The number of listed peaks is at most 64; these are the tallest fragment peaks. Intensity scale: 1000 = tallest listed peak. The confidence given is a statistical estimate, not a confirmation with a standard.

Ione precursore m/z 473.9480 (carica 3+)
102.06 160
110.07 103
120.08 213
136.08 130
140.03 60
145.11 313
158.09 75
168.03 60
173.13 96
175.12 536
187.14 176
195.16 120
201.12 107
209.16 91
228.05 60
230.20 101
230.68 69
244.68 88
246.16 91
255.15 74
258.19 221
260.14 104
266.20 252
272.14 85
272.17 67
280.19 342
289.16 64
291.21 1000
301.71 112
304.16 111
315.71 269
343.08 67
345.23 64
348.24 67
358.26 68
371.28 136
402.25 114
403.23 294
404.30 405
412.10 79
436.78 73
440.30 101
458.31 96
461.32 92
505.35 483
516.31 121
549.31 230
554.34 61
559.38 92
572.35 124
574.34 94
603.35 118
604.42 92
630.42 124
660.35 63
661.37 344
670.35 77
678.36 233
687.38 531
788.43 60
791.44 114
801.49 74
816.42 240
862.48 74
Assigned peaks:
y_1 +K[+144.1021]: 291.21
y_2 +I: 404.30
y_3 +T: 505.35
y_4 +V: 604.42
b_1 +[+144.1021]-L: 258.19
b_2 +L: 371.28
b_3 +S: 458.31
b_4 +N: 572.35
b_5 +D: 687.38
b_6 +E: 816.42
b_3-H2O: 440.30
b_4-H2O: 554.34
b_5-NH3: 670.35
a_1: 230.20
a_6: 788.43
imm. E: 102.06
intact tag: 145.11
ID: [+144.1021]-LLSNDEVTIK[+144.1021] - 99%
Bonds covered: 9 of 9
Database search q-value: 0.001
Protein: TFG protein (Tfg, Q9Z1A1)
Species: Mus musculus
Neutral mass: 1418.822 Da
Residues whose order the peaks leave open: none

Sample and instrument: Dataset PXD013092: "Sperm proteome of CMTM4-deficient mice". Species: Mus musculus. Sample conditions: material: sperm; itraq mix: Cmtm4 knockout and wild type. Peptides were produced with trypsin as the protease. The measurements were made on Q Exactive.